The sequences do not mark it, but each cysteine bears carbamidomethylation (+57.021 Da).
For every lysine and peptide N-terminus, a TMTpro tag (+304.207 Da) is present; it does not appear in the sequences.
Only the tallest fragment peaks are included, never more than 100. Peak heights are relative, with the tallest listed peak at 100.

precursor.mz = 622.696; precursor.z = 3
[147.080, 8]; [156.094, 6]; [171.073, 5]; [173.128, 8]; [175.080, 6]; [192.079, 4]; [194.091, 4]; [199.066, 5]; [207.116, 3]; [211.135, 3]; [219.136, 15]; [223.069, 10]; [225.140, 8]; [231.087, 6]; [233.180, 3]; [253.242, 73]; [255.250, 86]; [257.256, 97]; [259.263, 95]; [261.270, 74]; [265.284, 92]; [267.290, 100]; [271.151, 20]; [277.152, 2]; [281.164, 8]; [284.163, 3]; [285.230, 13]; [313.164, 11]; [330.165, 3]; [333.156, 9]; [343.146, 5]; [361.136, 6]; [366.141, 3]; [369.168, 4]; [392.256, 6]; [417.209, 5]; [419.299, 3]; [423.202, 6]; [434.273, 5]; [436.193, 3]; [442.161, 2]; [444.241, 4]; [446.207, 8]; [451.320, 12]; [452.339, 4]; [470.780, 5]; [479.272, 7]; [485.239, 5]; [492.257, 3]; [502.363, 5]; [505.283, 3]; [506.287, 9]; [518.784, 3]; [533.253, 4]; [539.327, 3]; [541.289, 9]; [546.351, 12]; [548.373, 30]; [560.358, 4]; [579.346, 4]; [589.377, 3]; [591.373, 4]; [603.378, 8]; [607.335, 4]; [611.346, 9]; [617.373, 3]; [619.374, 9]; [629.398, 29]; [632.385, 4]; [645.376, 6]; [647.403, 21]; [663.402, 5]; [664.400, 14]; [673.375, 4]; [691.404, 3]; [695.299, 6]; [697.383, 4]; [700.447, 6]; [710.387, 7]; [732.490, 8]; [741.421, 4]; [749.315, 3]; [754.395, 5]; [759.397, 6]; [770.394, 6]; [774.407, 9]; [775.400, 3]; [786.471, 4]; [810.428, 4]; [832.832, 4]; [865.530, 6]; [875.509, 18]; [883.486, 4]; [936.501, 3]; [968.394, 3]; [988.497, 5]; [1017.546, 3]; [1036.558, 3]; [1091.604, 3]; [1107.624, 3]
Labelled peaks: 451.320 [y1]; 546.351 [b2]; 548.373 [y2]; 629.398 [b3-H2O]; 647.403 [b3]; 663.402 [y3]; 875.509 [b5]
Best match: QLTLDQTVDPK (prob. 0.90)
Chemical formula: C70[13C]14H142N16[15N]4O26
Monoisotopic mass: 1865.0755 Da
Bond coverage: 6 of 10
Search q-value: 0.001

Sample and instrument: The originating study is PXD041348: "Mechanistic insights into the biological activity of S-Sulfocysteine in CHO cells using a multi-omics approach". The sample analysed here came from Cricetulus griseus. Sample details: run type: fraction series; strain: CHO-K1 GS; material: cells; extract: tryptic peptides, high pH reversed-phase fraction; fraction: fraction 2. Cleavage enzyme: trypsin. The instrument in this experiment was timsTOF Pro.